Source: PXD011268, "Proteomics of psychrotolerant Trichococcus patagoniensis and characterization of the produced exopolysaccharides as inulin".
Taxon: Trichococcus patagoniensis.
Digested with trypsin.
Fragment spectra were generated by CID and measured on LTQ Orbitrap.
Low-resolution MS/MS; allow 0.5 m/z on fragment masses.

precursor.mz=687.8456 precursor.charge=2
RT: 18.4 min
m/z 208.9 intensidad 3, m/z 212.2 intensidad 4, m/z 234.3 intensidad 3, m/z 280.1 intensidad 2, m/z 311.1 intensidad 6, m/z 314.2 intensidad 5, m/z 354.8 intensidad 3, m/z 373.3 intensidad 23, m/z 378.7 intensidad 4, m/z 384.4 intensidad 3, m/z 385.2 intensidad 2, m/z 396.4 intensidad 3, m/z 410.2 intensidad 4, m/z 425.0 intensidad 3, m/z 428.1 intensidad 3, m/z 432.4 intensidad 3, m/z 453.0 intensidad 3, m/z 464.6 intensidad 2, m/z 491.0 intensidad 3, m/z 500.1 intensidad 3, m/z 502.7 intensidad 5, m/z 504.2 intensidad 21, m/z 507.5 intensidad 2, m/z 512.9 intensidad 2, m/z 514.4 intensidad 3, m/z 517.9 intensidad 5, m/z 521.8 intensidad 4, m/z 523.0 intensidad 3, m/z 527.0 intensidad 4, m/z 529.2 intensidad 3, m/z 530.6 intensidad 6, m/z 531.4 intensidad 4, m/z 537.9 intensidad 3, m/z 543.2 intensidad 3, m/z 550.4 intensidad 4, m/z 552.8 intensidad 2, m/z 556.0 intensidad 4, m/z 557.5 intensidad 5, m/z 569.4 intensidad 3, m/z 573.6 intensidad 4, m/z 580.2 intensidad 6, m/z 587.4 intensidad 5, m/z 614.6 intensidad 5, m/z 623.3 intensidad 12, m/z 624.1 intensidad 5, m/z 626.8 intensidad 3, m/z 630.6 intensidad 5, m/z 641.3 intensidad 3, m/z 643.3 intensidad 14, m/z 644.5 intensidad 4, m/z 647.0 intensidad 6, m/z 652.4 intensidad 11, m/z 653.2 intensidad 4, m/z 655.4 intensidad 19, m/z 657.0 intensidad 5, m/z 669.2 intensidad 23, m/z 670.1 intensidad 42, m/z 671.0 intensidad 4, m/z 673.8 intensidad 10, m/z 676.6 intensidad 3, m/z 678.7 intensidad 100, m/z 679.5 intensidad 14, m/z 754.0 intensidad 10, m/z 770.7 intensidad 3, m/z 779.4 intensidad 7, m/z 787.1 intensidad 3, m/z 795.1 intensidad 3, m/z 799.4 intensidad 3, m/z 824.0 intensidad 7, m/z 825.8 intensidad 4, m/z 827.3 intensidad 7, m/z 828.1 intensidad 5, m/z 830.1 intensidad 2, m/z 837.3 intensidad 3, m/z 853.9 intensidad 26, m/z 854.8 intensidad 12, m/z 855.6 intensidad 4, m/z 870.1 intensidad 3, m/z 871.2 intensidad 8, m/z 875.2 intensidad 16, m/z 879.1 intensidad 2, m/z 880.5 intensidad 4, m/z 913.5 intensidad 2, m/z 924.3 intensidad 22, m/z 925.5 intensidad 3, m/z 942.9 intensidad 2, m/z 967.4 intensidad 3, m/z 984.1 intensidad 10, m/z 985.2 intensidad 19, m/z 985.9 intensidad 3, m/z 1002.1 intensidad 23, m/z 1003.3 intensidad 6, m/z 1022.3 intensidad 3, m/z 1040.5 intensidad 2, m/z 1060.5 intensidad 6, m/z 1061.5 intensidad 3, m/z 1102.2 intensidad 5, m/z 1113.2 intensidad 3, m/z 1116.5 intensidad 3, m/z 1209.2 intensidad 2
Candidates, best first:
1. QSVGQGSNIMPTR, probability 0.99
PTMs: none
Chemical formula: C55H95N19O20S
Precursor mass error: +3.3 ppm
Intensity explained: 31%
Bond coverage: 4 of 12
Protein: Protein translocase subunit SecA (secA, A0A2T5IMH3)
Residues: 789-801
Protein's organism: Trichococcus patagoniensis
Measured neutral mass: 1373.677 Da
Fragment annotation: 373.3 y3; 500.1 b5; 504.2 y4; 678.7 prec-H2O^2+; 871.2 b9; 875.2 y8; 985.2 b10-NH3 or y9-H2O; 1002.1 b10; 1060.5 y10; 1061.5 y10 isotope